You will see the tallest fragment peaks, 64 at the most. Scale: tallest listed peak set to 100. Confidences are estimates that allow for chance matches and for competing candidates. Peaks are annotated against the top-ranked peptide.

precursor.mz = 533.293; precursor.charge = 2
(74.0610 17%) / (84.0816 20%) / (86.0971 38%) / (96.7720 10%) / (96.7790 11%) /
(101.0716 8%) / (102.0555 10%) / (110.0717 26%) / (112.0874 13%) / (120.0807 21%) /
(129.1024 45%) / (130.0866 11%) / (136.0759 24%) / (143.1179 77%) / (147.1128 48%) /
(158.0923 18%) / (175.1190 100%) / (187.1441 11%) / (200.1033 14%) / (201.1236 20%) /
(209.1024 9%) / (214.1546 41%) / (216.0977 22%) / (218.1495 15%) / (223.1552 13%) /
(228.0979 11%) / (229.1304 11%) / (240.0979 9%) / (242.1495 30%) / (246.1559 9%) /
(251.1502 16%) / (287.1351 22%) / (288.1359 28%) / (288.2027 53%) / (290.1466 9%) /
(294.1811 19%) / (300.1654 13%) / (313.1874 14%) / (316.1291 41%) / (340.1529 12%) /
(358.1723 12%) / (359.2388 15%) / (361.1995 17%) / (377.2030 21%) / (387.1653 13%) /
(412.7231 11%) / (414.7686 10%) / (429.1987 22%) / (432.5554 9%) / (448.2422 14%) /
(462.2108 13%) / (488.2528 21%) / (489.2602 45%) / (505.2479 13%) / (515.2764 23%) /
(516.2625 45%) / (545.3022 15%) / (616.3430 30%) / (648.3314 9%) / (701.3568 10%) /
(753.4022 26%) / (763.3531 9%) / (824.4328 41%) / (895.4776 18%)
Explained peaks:
y1 175.1190
y2 246.1559
y3 359.2388
y5 545.3022
y6 616.3430
y7 753.4022
y7^2 377.2030
y8 824.4328
y8^2 412.7231
y9 895.4776
y9^2 448.2422
b2 242.1495
b3 313.1874
y1-NH3 158.0923
y2-NH3 229.1304
y6-NH3^2 300.1654
a1 143.1179
a2 214.1546
internal AH 209.1024
imm(L/I) 86.0971
imm(H) 110.0717
imm(R-NH3) 112.0874
Plausible peptides:
1. (+57.02)-IAAHAADIAR (fairly confident, 85%)
2. another sequence or form (doubtful, 15%)
PTMs: carbamidomethylation on the N-terminus | Chemical formula: C45H76N16O14 | Matched intensity: 42% | Precursor neutral mass: 1064.571 Da | Order not shown by the fragments: A6-D7

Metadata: Sample details: organism: Synechococcus; treatment: cyanophage infection. Proteins were subjected to digestion with trypsin. For these measurements the instrument was Q Exactive and fragmentation was done by HCD.